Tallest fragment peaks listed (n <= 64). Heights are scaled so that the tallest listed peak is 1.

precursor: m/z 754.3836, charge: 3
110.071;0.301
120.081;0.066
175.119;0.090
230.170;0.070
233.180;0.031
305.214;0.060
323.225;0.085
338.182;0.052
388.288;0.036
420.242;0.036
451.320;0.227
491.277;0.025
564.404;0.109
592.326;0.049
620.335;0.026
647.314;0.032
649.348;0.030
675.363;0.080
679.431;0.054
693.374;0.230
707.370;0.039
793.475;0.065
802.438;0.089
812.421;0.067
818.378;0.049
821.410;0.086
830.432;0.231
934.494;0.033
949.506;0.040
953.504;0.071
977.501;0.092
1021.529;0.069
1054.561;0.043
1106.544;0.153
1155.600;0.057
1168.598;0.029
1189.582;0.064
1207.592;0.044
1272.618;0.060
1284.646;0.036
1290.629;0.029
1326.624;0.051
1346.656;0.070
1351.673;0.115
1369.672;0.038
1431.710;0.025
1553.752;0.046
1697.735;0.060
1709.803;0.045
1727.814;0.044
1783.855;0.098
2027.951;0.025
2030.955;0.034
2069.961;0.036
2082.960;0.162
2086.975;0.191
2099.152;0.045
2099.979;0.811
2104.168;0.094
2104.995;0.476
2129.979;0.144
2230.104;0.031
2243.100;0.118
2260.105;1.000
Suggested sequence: [+304.2071]-DATTHFETTC[+57.0215]NDIK[+304.2071]
Chance of being right: 99%
Molecular formula: C84[13C]14H155N21[15N]4O33S
Monoisotopic mass: 2260.1291 Da
Precursor mass error: -0.1 ppm
Intensity explained: 35%
Cleavages seen: 13 of 13
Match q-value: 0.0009
Organism: Rattus norvegicus
Neutral mass: 2260.129 Da
Cleavage: one end was not made by the enzyme
Order not fixed by the main ion series: none
What each peak is: 110.071 (H immonium), 830.432 (b5), 693.374 (b4), 451.320 (y1), 1106.544 (b7), 564.404 (y2), 977.501 (b6), 802.438 (a5), 675.363 (b4-18), 953.504 (y5), 812.421 (b5-18), 120.081 (F immonium), 793.475 (y4), 1189.582 (b8-18), 1697.735 (b12), 305.214 (intact tag), 1155.600 (y7), 679.431 (y3), 592.326 (b3), 1207.592 (b8), 1054.561 (y6), 949.506 (a6), 420.242 (b1), 1284.646 (y8), 1290.629 (b9-18), 1431.710 (y9), 491.277 (b2)

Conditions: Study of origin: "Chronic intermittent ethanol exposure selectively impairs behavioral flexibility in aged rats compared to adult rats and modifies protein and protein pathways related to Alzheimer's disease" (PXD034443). Sample species: Rattus norvegicus. Conditions of this sample: material: hippocampus; time: young adult (8 weeks old at start); tmt mix: ethanol gavage and water gavage rats; fraction: 16. The proteins underwent trypsin digestion. Data were collected on Q Exactive HF.